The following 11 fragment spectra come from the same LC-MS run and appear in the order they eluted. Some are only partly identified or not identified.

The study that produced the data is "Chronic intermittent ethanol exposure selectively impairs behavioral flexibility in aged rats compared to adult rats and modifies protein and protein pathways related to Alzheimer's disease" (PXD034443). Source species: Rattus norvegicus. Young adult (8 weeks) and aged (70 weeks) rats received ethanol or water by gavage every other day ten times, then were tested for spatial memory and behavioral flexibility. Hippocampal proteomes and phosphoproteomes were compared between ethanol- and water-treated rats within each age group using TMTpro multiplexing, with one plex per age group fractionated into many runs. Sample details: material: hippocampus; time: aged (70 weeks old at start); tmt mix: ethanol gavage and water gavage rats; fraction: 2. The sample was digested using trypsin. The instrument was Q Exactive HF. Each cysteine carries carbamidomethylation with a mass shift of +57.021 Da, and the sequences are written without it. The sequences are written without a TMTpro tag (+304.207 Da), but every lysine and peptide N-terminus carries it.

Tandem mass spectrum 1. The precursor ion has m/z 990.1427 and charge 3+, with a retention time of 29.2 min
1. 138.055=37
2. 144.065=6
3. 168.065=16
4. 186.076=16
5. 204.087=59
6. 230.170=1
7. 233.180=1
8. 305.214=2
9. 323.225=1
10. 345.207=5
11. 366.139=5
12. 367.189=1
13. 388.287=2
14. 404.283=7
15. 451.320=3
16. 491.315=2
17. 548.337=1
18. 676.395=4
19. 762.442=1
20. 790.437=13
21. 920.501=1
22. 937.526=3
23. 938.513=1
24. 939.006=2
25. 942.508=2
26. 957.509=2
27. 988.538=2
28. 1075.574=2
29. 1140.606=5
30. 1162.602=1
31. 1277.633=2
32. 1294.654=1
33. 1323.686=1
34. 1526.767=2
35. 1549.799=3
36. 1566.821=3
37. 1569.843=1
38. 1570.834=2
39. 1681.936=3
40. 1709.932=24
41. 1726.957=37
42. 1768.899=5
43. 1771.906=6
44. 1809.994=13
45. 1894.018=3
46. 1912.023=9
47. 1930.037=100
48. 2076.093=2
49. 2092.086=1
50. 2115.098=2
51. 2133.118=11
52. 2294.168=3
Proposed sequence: VSGQNPTSSN(HexNAc3Hex3Fuc1)K
ID confidence: 90%
Theoretical neutral mass: 2967.4052 Da; Species: Rattus norvegicus; Observed mass: 2967.406 Da
Peak identities: 138.055 oxonium HexNAc fragment | 144.065 oxonium HexNAc fragment | 168.065 oxonium HexNAc-2H2O | 186.076 oxonium HexNAc-H2O | 204.087 oxonium HexNAc | 305.214 cleaved tag | 366.139 oxonium HexHexNAc | 404.283 b1 | 451.320 y1 | 491.315 b2 | 548.337 b3 | 676.395 b4 | 762.442 a5 | 790.437 b5 | 920.501 y6-NH3 | 937.526 y6 | 988.538 b7 | 1075.574 b8 | 1162.602 b9 | 1323.686 y10 | 1726.957 Y0 | 1930.037 Y1 | 2076.093 Y1+Fuc | 2133.118 Y2

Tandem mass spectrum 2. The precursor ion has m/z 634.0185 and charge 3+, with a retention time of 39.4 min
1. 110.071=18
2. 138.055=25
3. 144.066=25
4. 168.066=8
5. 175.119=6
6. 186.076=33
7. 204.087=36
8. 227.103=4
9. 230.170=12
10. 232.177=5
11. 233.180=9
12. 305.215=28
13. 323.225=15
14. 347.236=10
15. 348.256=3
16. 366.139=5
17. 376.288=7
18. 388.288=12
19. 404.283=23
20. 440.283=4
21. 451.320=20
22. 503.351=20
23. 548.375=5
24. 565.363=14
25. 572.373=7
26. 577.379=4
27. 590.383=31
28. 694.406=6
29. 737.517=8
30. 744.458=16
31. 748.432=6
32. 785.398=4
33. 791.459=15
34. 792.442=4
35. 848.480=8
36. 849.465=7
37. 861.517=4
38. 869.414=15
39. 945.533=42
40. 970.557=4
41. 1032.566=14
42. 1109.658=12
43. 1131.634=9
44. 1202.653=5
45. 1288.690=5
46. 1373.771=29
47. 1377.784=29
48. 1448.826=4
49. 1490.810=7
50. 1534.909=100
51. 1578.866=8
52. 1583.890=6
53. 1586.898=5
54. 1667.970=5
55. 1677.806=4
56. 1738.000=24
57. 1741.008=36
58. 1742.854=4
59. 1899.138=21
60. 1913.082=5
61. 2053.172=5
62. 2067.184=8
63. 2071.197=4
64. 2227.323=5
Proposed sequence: VVS(O-HexNAc1Hex1)PGPENK
ID confidence: 90%
Theoretical neutral mass: 1899.0334 Da; Species: Rattus norvegicus; Observed mass: 1899.034 Da
Peak identities: 138.055 oxonium HexNAc fragment | 144.066 oxonium HexNAc fragment | 168.066 oxonium HexNAc-2H2O | 186.076 oxonium HexNAc-H2O | 204.087 oxonium HexNAc | 227.103 int PE | 305.215 cleaved tag | 366.139 oxonium HexHexNAc | 376.288 a1 | 404.283 b1 | 451.320 y1 | 503.351 b2 | 565.363 y2 | 572.373 b3-H2O | 590.383 b3 | 694.406 y3 | 744.458 b5 | 791.459 y4 | 848.480 y5 | 945.533 y6 | 970.557 b7 | 1032.566 y7 | 1131.634 y8 | 1534.909 Y0 | 1738.000 Y1

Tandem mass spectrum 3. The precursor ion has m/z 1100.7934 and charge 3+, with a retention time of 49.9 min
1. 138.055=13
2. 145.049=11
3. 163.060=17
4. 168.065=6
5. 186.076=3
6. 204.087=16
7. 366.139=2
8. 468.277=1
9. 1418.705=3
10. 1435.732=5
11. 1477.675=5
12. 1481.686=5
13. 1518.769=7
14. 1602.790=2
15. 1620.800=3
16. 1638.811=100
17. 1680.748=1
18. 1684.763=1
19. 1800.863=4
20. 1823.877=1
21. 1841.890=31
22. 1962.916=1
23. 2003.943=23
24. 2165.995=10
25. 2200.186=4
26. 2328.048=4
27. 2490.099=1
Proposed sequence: unidentified
Observed mass: 3299.358 Da

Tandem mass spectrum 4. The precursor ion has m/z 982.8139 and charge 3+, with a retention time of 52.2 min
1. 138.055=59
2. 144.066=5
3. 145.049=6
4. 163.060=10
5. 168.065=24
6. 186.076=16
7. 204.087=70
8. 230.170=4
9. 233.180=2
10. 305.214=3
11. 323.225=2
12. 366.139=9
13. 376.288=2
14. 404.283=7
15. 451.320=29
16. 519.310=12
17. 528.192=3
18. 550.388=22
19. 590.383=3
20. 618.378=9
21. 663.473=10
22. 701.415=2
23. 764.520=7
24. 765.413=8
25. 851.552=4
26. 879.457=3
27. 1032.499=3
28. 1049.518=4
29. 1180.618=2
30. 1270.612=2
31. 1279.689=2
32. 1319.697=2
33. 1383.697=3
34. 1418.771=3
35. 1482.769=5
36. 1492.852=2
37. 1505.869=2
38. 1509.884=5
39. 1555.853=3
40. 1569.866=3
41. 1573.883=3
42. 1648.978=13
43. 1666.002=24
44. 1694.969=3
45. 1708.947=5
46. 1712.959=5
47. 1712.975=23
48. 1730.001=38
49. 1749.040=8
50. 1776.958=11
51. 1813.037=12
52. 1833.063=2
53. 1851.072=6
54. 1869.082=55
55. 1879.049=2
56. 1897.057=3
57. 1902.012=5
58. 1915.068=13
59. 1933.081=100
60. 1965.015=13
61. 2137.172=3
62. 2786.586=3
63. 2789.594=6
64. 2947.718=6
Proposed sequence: VDVM(ox)N(HexNAc2Hex5)STLVK
ID confidence: 90%
Theoretical neutral mass: 2945.4170 Da; Species: Rattus norvegicus; Observed mass: 2945.420 Da
Peak identities: 138.055 oxonium HexNAc fragment | 144.066 oxonium HexNAc fragment | 168.065 oxonium HexNAc-2H2O | 186.076 oxonium HexNAc-H2O | 204.087 oxonium HexNAc | 305.214 cleaved tag | 366.139 oxonium HexHexNAc | 376.288 a1 | 404.283 b1 | 451.320 y1 | 519.310 b2 | 528.192 oxonium Hex2HexNAc | 550.388 y2 | 590.383 a3 | 618.378 b3 | 663.473 y3 | 701.415 b4-CH4SO | 764.520 y4 | 765.413 b4 | 851.552 y5 | 879.457 b5 | 1049.518 b7-H2O | 1180.618 b8 | 1279.689 b9 | 1730.001 Y0 | 1933.081 Y1

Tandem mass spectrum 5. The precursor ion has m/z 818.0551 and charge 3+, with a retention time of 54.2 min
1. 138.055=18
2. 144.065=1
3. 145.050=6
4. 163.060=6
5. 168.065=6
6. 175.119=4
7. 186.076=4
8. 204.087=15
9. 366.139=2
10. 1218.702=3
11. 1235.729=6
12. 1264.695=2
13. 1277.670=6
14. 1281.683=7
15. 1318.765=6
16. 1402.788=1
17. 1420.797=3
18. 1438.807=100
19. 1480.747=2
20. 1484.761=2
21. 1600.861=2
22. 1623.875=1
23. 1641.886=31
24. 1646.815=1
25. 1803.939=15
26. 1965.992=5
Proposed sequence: unidentified
Observed mass: 2451.143 Da

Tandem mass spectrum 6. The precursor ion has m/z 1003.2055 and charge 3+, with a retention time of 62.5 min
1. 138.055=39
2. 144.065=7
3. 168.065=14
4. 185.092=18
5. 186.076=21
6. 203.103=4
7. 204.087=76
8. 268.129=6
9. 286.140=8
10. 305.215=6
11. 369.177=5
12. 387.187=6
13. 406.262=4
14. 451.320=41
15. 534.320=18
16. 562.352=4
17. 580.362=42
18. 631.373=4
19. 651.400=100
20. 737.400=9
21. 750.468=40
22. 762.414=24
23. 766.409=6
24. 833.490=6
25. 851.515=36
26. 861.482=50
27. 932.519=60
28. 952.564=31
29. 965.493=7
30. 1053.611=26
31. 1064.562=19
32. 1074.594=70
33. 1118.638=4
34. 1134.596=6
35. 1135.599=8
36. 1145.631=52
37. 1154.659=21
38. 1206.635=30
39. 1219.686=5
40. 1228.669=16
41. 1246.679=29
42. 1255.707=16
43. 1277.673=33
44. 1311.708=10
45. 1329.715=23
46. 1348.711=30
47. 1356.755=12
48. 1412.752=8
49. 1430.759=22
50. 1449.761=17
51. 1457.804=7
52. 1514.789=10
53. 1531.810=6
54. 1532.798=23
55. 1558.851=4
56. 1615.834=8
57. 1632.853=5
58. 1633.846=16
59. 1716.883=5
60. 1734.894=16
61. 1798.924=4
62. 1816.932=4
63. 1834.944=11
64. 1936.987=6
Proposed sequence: not identified
Observed mass: 3006.595 Da

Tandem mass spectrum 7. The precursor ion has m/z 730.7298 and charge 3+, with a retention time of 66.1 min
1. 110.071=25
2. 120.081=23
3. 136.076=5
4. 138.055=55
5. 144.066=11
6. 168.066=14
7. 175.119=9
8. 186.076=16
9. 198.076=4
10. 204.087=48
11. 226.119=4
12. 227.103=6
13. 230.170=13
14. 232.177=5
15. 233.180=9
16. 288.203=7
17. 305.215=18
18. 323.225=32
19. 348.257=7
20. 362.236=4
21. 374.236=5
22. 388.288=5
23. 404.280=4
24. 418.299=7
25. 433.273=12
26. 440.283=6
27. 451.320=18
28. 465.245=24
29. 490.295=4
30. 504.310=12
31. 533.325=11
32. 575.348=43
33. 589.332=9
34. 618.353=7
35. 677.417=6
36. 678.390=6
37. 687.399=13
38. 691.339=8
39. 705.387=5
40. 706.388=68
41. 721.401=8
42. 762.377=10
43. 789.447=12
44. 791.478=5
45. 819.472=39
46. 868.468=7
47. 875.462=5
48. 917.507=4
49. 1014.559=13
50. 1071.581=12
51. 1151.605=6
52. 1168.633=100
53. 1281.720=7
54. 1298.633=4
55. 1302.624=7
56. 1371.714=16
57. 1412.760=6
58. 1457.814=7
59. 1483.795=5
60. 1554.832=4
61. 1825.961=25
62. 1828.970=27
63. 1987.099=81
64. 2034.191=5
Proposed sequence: GAAAMIPGPQTVATEIR with O-linked sugar of composition HexNAc1 (+203.079 Da); the site is not settled
ID confidence: 90%
Observed mass: 2189.168 Da
Peak identities: 138.055 oxonium HexNAc fragment | 144.066 oxonium HexNAc fragment | 168.066 oxonium HexNAc-2H2O | 175.119 y1 | 186.076 oxonium HexNAc-H2O | 204.087 oxonium HexNAc | 226.119 int PQ | 288.203 y2 | 305.215 cleaved tag | 362.236 b1 | 433.273 b2 | 504.310 b3 | 575.348 b4 | 589.332 y5 | 678.390 a5 | 706.388 b5 | 789.447 y7 | 791.478 a6 | 819.472 b6 | 917.507 y8 | 1014.559 y9 | 1071.581 y10 | 1151.605 y11-NH3 | 1168.633 y11 | 1281.720 y12 | 1412.760 y13 | 1483.795 y14 | 1554.832 y15 | 1987.099 Y0

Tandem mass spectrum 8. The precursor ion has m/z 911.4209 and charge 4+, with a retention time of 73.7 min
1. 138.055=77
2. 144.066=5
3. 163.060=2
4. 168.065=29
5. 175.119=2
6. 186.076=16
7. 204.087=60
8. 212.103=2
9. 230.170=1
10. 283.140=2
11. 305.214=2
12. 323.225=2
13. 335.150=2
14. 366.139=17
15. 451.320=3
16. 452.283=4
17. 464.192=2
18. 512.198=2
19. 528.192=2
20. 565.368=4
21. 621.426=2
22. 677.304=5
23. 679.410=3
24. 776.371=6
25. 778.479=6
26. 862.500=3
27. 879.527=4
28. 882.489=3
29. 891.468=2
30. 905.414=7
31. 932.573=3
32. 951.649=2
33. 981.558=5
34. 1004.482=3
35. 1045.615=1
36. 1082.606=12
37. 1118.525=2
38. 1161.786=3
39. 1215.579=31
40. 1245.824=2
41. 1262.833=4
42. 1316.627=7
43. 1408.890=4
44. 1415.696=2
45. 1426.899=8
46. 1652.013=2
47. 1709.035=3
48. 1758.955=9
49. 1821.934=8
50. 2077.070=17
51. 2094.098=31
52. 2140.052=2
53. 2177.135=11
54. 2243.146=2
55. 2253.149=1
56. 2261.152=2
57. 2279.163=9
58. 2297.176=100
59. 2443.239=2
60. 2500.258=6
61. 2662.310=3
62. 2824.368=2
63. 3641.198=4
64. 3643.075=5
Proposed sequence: FLNVTPNVEVNVECR carrying about 1549 Da of N-glycan of unsettled composition
ID confidence: 90%
Observed mass: 3641.654 Da
Peak identities: 138.055 oxonium HexNAc fragment | 144.066 oxonium HexNAc fragment | 168.065 oxonium HexNAc-2H2O | 175.119 y1 | 186.076 oxonium HexNAc-H2O | 204.087 oxonium HexNAc | 212.103 int PN | 305.214 cleaved tag | 335.150 y2 | 366.139 oxonium HexHexNAc | 452.283 b1 | 464.192 y3 | 528.192 oxonium Hex2HexNAc | 565.368 b2 | 677.304 y5 | 679.410 b3 | 776.371 y6 | 778.479 b4 | 862.500 b5-NH3 | 879.527 b5 | 905.414 y7 | 1004.482 y8 | 1118.525 y9 | 1215.579 y10 | 1316.627 y11 | 1415.696 y12 | 2094.098 Y0 | 2297.176 Y1 | 2500.258 Y2 | 2662.310 Y3 | 2824.368 Y4

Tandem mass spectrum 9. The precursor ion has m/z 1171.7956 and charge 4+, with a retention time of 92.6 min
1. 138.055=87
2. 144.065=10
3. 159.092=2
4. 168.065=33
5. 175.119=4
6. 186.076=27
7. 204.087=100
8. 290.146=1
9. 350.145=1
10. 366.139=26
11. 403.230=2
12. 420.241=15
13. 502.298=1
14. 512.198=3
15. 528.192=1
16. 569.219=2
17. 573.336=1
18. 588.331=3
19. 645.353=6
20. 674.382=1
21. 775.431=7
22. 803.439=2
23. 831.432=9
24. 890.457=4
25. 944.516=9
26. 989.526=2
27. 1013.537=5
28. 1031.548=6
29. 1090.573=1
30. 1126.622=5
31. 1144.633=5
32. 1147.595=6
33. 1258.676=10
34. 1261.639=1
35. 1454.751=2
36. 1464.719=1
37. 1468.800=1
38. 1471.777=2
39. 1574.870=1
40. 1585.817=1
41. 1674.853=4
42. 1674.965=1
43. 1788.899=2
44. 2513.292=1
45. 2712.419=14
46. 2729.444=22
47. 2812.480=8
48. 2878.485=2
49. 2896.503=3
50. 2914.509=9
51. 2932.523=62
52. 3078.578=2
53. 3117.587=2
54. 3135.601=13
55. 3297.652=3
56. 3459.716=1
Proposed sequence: DPAGWLSINPINGTVDTTAVLDR carrying about 1955 Da of N-glycan of unsettled composition
ID confidence: 90%
Observed mass: 4683.153 Da
Peak identities: 138.055 oxonium HexNAc fragment | 144.065 oxonium HexNAc fragment | 159.092 imm(W) | 168.065 oxonium HexNAc-2H2O | 175.119 y1 | 186.076 oxonium HexNAc-H2O | 204.087 oxonium HexNAc | 290.146 y2 | 366.139 oxonium HexHexNAc | 403.230 y3 | 420.241 b1 | 502.298 y4 | 528.192 oxonium Hex2HexNAc | 573.336 y5 | 588.331 b3 | 645.353 b4 | 674.382 y6 | 775.431 y7 | 803.439 a5 | 831.432 b5 | 890.457 y8 | 944.516 b6 | 989.526 y9 | 1013.537 b7-H2O | 1031.548 b7 | 1090.573 y10 | 1126.622 b8-H2O | 1144.633 b8 | 1147.595 y11 | 1258.676 b9 | 1261.639 y12 | 1454.751 y14-NH3 | 1468.800 b11 | 1471.777 y14 | 1585.817 y15 | 2729.444 Y0 | 2932.523 Y1 | 3135.601 Y2 | 3297.652 Y3 | 3459.716 Y4

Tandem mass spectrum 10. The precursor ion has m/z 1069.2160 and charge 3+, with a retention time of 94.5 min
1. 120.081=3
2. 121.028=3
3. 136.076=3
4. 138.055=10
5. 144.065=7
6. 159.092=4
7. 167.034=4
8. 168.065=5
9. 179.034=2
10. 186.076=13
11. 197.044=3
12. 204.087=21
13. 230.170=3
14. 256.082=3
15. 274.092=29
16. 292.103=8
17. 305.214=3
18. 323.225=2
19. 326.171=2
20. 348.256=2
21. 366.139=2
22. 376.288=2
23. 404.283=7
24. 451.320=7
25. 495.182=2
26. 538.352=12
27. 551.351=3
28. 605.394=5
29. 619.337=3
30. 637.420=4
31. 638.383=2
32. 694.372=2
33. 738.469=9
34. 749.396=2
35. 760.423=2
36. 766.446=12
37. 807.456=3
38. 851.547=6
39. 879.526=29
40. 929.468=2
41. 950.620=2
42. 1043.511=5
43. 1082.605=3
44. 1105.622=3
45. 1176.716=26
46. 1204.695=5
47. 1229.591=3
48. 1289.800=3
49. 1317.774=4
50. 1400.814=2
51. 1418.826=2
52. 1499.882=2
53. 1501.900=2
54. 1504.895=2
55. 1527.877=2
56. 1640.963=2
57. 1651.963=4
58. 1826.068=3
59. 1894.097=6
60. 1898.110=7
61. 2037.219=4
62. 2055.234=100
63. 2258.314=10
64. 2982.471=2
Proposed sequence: VFSQIPEVITVSK with O-linked sugar of composition HexNAc2Hex1NeuAc2 (+1150.402 Da) (unlocalised)
ID confidence: 90%
Observed mass: 3204.626 Da
Peak identities: 120.081 imm(F) | 138.055 oxonium HexNAc fragment | 144.065 oxonium HexNAc fragment | 168.065 oxonium HexNAc-2H2O | 186.076 oxonium HexNAc-H2O | 204.087 oxonium HexNAc | 274.092 oxonium NeuAc-H2O | 292.103 oxonium NeuAc | 305.214 cleaved tag | 326.171 int PEV | 366.139 oxonium HexHexNAc | 376.288 a1 | 404.283 b1 | 451.320 y1 | 538.352 y2 | 551.351 b2 | 637.420 y3 | 638.383 b3 | 738.469 y4 | 766.446 b4 | 851.547 y5 | 879.526 b5 | 950.620 y6 | 1105.622 b7 | 1176.716 y8 | 1204.695 b8 | 1289.800 y9 | 1317.774 b9 | 1400.814 b10-H2O | 1418.826 b10 | 1499.882 b11-H2O | 1504.895 y11 | 1651.963 y12 | 2055.234 Y0 | 2258.314 Y1

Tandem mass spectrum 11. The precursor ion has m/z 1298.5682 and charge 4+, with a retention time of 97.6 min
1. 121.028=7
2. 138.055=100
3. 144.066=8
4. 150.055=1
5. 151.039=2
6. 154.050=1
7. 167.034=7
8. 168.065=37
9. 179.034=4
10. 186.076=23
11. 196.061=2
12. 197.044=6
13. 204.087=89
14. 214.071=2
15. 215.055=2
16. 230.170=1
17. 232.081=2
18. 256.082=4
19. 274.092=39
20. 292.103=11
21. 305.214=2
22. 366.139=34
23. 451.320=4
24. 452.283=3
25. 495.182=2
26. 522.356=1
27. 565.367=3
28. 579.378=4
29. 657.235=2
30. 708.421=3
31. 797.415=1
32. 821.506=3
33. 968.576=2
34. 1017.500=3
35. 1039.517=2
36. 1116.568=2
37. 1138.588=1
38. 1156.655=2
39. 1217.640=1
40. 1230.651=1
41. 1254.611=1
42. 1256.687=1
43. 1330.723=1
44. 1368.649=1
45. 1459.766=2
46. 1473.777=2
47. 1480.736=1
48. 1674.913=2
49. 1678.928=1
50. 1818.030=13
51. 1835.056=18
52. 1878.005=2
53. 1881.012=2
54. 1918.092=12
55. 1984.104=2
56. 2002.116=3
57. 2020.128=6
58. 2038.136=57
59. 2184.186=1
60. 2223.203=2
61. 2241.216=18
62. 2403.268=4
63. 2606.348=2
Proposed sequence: FINSTFLEQK, glycosylated (about 3356 Da of glycan, composition uncertain)
ID confidence: 90%
Observed mass: 5190.244 Da
Peak identities: 138.055 oxonium HexNAc fragment | 144.066 oxonium HexNAc fragment | 168.065 oxonium HexNAc-2H2O | 186.076 oxonium HexNAc-H2O | 204.087 oxonium HexNAc | 274.092 oxonium NeuAc-H2O | 292.103 oxonium NeuAc | 305.214 cleaved tag | 366.139 oxonium HexHexNAc | 451.320 y1 | 452.283 b1 | 565.367 b2 | 579.378 y2 | 657.235 oxonium HexHexNAcNeuAc | 708.421 y3 | 821.506 y4 | 968.576 y5 | 1156.655 y7 | 1256.687 b8 | 1835.056 Y0 | 2038.136 Y1 | 2184.186 Y1+Fuc | 2241.216 Y2 | 2403.268 Y3